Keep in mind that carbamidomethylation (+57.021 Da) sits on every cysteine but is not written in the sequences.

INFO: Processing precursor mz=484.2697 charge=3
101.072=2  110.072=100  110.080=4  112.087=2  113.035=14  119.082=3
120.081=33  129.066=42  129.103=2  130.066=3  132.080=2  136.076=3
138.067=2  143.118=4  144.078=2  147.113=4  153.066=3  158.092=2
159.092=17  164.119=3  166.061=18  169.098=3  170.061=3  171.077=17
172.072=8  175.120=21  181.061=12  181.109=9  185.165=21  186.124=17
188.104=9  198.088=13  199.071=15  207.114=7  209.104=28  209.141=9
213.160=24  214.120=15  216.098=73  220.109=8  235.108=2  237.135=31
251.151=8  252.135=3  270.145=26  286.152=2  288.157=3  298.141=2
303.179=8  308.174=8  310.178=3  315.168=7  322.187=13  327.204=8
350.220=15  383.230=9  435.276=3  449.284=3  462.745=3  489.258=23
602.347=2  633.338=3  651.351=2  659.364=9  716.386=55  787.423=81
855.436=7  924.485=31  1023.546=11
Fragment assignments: 101.072 [imm Q] | 110.072 [imm H] | 112.087 [imm R-NH3] | 129.066 [internal AG] | 158.092 [y1-NH3+] | 159.092 [imm W] | 175.120 [y1+] | 181.109 [internal HA-CO] | 185.165 [internal VL-CO] | 186.124 [internal NV-CO] | 188.104 [a2+] | 198.088 [b2-H2O+] | 199.071 [b2-NH3+] | 209.104 [internal HA] | 209.141 [internal VH-CO] | 213.160 [internal VL] | 214.120 [internal NV] | 216.098 [b2+] | 237.135 [internal VH] | 286.152 [y2-NH3+] | 298.141 [b3-NH3+] | 303.179 [y2+] | 308.174 [internal VHA] | 315.168 [b3+] | 327.204 [internal NVL] | 350.220 [internal LVH] | 462.745 [y8++] | 489.258 [y3+] | 602.347 [y4+] | 659.364 [y5+] | 716.386 [y6+] | 787.423 [y7+] | 924.485 [y8+] | 1023.546 [y9+]
Interpretation: TNVLVHAGGIWQR
Reliability: 99%
Alternatives: -
Modified residues: none
Monoisotopic mass: 1449.7841 Da
Precursor mass error: +2.2 ppm
Backbone bonds with an ion: 11 of 12
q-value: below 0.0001
Order not shown by the fragments: T1-N2

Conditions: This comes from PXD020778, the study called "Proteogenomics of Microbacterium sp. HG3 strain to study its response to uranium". Organism(s): Microbacterium sp. The sample: strain: HG3. Digested with trypsin. Instrument used: Q Exactive HF.